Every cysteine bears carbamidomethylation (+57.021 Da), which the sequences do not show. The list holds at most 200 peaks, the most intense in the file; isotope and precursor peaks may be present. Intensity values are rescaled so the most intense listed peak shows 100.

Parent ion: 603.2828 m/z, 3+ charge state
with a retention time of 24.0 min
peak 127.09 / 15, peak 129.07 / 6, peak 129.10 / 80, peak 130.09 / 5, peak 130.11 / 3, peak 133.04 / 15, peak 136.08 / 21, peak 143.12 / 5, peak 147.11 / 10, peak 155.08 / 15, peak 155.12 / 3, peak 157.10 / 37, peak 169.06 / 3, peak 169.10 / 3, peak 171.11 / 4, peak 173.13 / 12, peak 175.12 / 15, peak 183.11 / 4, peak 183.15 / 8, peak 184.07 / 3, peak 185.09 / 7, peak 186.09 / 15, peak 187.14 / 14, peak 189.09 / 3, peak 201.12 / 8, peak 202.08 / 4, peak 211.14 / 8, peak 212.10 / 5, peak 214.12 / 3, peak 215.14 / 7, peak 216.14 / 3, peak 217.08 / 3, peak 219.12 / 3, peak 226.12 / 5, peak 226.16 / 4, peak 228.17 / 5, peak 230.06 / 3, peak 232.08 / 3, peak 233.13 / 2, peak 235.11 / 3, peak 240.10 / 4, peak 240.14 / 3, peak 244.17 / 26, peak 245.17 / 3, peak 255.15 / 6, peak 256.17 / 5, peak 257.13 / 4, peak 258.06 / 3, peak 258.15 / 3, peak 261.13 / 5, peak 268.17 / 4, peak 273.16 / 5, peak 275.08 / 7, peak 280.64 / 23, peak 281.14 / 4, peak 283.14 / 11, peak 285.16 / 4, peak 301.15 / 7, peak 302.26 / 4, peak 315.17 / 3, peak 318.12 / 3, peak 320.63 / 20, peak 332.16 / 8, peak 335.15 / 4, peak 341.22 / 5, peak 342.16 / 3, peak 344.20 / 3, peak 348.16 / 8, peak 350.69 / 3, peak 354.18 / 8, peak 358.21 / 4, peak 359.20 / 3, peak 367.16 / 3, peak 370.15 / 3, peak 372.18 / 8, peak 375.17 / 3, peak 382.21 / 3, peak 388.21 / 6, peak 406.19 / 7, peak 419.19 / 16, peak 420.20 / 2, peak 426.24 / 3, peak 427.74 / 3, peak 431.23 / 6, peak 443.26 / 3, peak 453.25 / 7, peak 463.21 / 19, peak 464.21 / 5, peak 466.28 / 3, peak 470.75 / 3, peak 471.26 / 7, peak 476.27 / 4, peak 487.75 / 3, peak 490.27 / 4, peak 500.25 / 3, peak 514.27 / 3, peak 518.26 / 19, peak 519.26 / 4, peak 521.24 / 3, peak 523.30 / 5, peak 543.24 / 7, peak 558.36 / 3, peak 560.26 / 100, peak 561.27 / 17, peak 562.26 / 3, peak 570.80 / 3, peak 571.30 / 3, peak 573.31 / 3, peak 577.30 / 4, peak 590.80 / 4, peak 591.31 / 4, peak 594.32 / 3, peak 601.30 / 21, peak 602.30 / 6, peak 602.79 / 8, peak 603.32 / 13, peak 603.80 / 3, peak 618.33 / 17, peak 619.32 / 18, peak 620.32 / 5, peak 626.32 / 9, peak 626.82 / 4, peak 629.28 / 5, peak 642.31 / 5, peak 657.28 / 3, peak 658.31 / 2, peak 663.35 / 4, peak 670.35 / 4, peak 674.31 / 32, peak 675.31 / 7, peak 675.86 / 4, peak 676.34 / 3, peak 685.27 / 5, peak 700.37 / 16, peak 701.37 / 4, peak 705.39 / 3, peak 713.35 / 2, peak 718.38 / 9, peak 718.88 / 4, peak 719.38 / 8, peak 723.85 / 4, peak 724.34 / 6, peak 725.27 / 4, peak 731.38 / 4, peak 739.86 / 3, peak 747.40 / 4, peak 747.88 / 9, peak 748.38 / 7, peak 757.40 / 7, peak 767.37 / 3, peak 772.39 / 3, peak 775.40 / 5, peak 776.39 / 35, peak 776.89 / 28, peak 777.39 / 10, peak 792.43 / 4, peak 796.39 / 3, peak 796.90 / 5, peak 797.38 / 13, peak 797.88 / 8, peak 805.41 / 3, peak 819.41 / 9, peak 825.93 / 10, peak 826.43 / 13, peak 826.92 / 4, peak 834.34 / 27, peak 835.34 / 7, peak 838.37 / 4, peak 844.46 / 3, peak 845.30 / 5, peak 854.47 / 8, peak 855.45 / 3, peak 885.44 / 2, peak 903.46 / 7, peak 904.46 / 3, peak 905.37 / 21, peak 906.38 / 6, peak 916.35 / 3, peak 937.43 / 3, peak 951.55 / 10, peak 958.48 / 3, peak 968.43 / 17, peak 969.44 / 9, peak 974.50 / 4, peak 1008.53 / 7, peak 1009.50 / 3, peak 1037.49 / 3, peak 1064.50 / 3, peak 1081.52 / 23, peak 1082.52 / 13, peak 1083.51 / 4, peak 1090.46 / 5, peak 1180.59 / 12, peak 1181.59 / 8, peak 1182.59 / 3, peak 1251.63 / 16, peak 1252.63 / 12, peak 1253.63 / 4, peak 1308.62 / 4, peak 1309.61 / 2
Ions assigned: y1 +R at 175.12, y2 +C at 335.15, y3 +A at 406.19, y4 +G at 463.21, y5 +P at 560.26, y5^2 at 280.64, y6 +N at 674.31, y7 +C at 834.34, y8 +A at 905.37, y10 +GQ at 1090.46, b2 +SP at 185.09, b3 +Y at 348.16, b4 +A at 419.19, b5 +V at 518.26, b6 +T at 619.32, b7 +V at 718.38, b8 +G at 775.40, b9 +Q at 903.46, b10 +A at 974.50, y2-NH3 at 318.12, y5-NH3 at 543.24, y6-NH3 at 657.28, b5-H2O at 500.25, b6-H2O at 601.30, b7-H2O at 700.37, b9-H2O at 885.44, a2 at 157.10, a5 at 490.27, internal PGA at 226.12, internal TVG-H2O at 240.14, internal GQA at 257.13, internal TVG at 258.15, internal VGQ at 285.16, internal PYA at 332.16, internal PYAV at 431.23, immonium C(cam) at 133.04, immonium Y at 136.08, y5^2 M+1 at 281.14, b4 M+1 at 420.20, y4 M+1 at 464.21, b5 M+1 at 519.26, y5 M+1 at 561.27, y5 M+2 at 562.26, b6-H2O M+1 at 602.30, b6 M+1 at 620.32, y6 M+1 at 675.31, b7-H2O M+1 at 701.37, b7 M+1 at 719.38, y7 M+1 at 835.34, b9 M+1 at 904.46, y8 M+1 at 906.38
Best candidate: SPYAVTVGQACNPGACR (0.99)
Formula: C74H118N24O25S2
Calculated monoisotopic mass: 1806.8141 Da
Error: +6.9 ppm
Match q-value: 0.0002
From protein: Filamin A (FLNA, F7BH02)
Position in protein: 468-484
Protein's organism: Equus caballus
Residues the ladder does not order: S1-P2

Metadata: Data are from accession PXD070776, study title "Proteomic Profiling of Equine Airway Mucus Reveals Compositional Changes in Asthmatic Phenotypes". This one is from Equus caballus. Recorded for this sample: material: airway mucus from bronchoalveolar lavage fluid; extract: Alcian Blue precipitated mucus pellet, FASP tryptic digest. Digestion enzyme: trypsin. These are HCD spectra acquired on Q Exactive HF.